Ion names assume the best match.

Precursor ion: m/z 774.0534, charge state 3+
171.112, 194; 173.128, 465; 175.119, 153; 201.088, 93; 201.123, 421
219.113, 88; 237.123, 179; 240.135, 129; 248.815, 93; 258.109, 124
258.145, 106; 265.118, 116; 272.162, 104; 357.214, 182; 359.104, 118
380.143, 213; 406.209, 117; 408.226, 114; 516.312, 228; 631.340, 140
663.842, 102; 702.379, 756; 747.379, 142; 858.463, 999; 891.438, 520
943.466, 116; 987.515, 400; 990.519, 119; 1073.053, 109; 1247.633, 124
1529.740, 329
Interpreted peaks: 175.119 is y1 +R, 516.312 is y4 +EVI, 631.340 is y5 +D, 702.379 is y6 +A, 858.463 is y8 +GV, 987.515 is y9 +E, 1529.740 is y14, 943.466 is y17^2 +DLK, 171.112 is b2 +VA, 272.162 is b3 +T, 201.088 is int. AE, 237.123 is int. TY-CO, 258.109 is int. AEG, 265.118 is int. TY, 357.214 is int. DLK, 380.143 is int. TYD
Proposed sequence: VATYDLKPEMNAEGVADEVIR
How sure: confident
Formula: C100H162N26O35S
Matched intensity: 61%
Bonds covered: 10 of 20
Neutral mass: 2319.138 Da
Order not shown by the fragments: V1-A2, D5-K7, P8-A12, G14-V15, E18-I20

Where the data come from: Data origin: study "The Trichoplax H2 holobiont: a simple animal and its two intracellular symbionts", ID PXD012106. Biological source: Trichoplax sp. H2. Cleavage enzyme: trypsin. Which instrument and fragmentation? Q Exactive and HCD.